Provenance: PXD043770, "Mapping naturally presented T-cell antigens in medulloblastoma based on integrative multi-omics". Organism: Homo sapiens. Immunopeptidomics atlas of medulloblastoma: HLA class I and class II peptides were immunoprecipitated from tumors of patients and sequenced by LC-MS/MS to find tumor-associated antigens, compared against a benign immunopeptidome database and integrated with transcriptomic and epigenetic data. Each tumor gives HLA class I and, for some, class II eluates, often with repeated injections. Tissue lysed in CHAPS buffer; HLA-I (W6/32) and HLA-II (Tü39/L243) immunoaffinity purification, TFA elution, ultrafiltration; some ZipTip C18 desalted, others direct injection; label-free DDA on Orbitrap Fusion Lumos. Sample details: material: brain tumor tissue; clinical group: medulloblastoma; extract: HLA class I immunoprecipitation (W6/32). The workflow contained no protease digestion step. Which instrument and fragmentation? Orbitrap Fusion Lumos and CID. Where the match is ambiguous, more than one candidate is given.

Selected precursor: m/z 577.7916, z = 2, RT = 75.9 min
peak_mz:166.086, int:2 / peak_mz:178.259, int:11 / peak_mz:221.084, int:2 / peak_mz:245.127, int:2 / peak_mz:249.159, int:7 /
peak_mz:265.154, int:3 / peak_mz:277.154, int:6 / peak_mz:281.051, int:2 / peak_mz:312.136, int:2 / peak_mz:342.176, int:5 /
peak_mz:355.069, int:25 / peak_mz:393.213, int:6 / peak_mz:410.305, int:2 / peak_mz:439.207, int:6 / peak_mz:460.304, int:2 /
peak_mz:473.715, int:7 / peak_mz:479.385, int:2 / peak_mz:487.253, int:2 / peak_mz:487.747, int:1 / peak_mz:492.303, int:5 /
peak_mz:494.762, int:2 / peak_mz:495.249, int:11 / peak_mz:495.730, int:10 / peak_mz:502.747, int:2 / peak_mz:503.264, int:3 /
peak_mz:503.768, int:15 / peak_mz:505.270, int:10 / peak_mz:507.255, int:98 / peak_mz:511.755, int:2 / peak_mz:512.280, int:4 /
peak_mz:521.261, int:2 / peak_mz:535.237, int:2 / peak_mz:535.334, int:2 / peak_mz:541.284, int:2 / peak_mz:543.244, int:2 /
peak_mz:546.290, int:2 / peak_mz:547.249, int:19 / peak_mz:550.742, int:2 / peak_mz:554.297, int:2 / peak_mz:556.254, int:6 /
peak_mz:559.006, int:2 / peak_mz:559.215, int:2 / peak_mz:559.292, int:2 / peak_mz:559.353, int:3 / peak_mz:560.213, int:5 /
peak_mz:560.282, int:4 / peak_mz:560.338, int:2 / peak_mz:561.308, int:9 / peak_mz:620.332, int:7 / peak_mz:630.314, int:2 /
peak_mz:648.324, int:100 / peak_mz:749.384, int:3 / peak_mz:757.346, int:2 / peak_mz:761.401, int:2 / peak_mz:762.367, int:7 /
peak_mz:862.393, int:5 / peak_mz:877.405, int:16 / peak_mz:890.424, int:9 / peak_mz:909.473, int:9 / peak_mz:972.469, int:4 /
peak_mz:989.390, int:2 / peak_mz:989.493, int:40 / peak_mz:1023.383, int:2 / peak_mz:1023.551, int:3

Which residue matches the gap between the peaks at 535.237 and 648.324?
With a residue mass of 113.084, leucine or isoleucine (L/I) matches the gap of 113.087.

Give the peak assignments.
y1 at 166.086, y2 at 265.154, y3 at 393.213, y4 at 507.255, y6 at 749.384, b2 at 277.154, b4 at 535.237, b5 at 648.324, b6 at 762.367, b7 at 890.424, b8 at 989.493, b5-18 at 630.314, b8-17 at 972.469, a2 at 249.159, a5 at 620.332, internal-NQV at 342.176

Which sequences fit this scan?
1) LYEEINQVF, confident

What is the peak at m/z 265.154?
Ion: y2. m/z: 265.154. Corresponds to the last 2 residues (VF), charge 1+.

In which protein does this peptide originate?
Cytochrome P450 20A1 (CYP20A1, Q6UW02), residues 302 to 310.